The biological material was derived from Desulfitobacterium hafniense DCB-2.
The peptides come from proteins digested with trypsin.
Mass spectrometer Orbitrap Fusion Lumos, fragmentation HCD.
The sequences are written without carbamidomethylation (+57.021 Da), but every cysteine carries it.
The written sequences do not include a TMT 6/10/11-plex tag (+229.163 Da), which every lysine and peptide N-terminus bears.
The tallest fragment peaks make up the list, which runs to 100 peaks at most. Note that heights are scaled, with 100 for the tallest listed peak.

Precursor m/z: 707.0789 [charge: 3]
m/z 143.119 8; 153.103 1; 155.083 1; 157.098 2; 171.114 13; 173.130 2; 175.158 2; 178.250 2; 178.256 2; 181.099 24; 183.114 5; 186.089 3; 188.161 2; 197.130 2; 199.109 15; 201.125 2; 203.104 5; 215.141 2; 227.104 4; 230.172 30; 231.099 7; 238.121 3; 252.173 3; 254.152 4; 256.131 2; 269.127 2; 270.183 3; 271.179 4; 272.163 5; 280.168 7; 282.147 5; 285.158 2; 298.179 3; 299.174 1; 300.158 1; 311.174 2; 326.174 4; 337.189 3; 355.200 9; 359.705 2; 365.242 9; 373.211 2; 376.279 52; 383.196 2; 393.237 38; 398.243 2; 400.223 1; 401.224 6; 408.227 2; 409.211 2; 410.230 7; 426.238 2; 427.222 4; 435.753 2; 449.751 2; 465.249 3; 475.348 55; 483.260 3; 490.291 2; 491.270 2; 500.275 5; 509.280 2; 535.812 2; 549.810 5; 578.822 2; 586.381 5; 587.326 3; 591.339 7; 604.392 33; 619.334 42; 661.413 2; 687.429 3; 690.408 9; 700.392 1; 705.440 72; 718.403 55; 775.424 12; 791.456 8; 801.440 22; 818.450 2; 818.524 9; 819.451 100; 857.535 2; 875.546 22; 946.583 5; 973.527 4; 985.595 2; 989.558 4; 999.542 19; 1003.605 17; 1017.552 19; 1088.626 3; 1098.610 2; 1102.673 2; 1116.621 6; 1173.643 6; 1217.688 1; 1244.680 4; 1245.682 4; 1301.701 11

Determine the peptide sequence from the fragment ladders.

The neutral mass calculated from the precursor m/z 707.0789 and charge 3+ is 2118.215 Da.

Take water plus a proton (19.018) as the start and read the y series from the C-terminus:
y1 376.279: +357.261 = K(+229.16)
y2 475.348: +99.069 = V
y3 604.392: +129.044 = E
y4 705.440: +101.048 = T
y5 818.524: +113.084 = L/I
y6 875.546: +57.022 = G
y7 946.583: +71.037 = A
y8 1003.605: +57.022 = G
y9 1102.673: +99.068 = V
Interval from the last y ion to the full peptide (MH+): 1016.55 = an unresolved gap

b ions: N-terminus first, starting mass one proton (1.007):
b1 393.237: +392.230 = Y with the terminal +229.16
b2 490.291: +97.054 = P
b3 619.334: +129.043 = E
b4 718.403: +99.069 = V
b5 819.451: +101.048 = T
b7 1017.552: +198.101 = possibly P + T (order not shown)
b8 1116.621: +99.069 = V
b9 1173.643: +57.022 = G
b10 1244.680: +71.037 = A
b11 1301.701: +57.021 = G

So far the sequence reads YPEVT[198.101 Da]VGAGLTEVK, with masses in place of the unread parts. Each L may be isoleucine.

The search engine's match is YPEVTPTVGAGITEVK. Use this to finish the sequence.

198.101 = PT (calculated 198.100)
Total: 2118.198 Da calculated, 2118.215 Da from the precursor.

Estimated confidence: 99%
Peak labels:
* 143.119 = int GI-CO
* 157.098 = int VG
* 171.114 = int GI
* 173.130 = int VT-CO
* 181.099 = int TP-H2O
* 183.114 = int VT-H2O
* 186.089 = int GAG
* 197.130 = int IT-H2O
* 199.109 = int TP
* 201.125 = int VT
* 203.104 = int TE-CO
* 215.141 = int IT
* 227.104 = int PE
* 230.172 = tag ion
* 231.099 = int TE
* 254.152 = int GIT-H2O
* 272.163 = int GIT
* 280.168 = int VTP-H2O
* 282.147 = int TPT-H2O
* 285.158 = int VGAG
* 298.179 = int VTP
* 299.174 = int GAGI
* 300.158 = int TPT
* 326.174 = int PEV
* 355.200 = int PTVG
* 365.242 = a1
* 376.279 = y1
* 393.237 = b1
* 426.238 = int PTVGA
* 427.222 = int PEVT
* 475.348 = y2
* 483.260 = int PTVGAG
* 490.291 = b2
* 586.381 = y3-H2O
* 591.339 = a3
* 604.392 = y3
* 619.334 = b3
* 687.429 = y4-H2O
* 690.408 = a4
* 700.392 = b4-H2O
* 705.440 = y4
* 718.403 = b4
* 791.456 = a5
* 801.440 = b5-H2O
* 818.524 = y5
* 819.451 = b5
* 857.535 = y6-H2O
* 875.546 = y6
* 946.583 = y7
* 985.595 = y8-H2O
* 989.558 = a7
* 999.542 = b7-H2O
* 1003.605 = y8
* 1017.552 = b7
* 1088.626 = a8
* 1098.610 = b8-H2O
* 1102.673 = y9
* 1116.621 = b8
* 1173.643 = b9
* 1244.680 = b10
* 1245.682 = b10 iso1
* 1301.701 = b11